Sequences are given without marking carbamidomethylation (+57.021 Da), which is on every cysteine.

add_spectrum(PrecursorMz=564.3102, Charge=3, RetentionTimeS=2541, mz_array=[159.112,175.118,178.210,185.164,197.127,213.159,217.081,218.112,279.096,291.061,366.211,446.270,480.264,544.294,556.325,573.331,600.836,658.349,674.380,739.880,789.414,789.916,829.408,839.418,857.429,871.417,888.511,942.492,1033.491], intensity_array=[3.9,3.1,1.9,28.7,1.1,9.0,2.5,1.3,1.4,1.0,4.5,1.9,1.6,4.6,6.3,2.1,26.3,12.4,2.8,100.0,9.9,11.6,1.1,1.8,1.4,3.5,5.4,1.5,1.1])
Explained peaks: y1 = 175.118; a2 = 185.164; b2 = 213.159; int(YD) = 279.096; y6²⁺ = 366.211; y4 = 446.270; y8²⁺ = 480.264; y9²⁺ = 544.294; y10²⁺ = 600.836; y11²⁺ = 658.349; y12²⁺ = 739.880; y13²⁺ = 789.414; y13²⁺+i = 789.916; y7-NH3 = 829.408; b8-H2O = 942.492
Top hit: LVYDLQLDREISAR [0.99]
Mods: none
Elemental formula: C74H123N21O24
Calculated mass: 1689.9050 Da
Intensity explained: 86%
Backbone bonds with an ion: 9 of 13
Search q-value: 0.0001
Residues the ladder does not order: L7-D8, R9-E10, I11-A13

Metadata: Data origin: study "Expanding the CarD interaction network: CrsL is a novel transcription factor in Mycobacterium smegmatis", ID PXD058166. Origin (species): Mycolicibacterium smegmatis. Experimental condition: material: cells; genotype: ApeB-FLAG; treatment: anhydrotetracycline induction; dose: 10 ng/mL anhydrotetracycline; time: stationary phase (24 h); medium: Middlebrook 7H9 with 0.2% glycerol and 0.05% Tween 80; extract: anti-FLAG immunoprecipitation eluate. enzyme=trypsin. The instrument in this experiment was Orbitrap Fusion Lumos; ions were fragmented by HCD.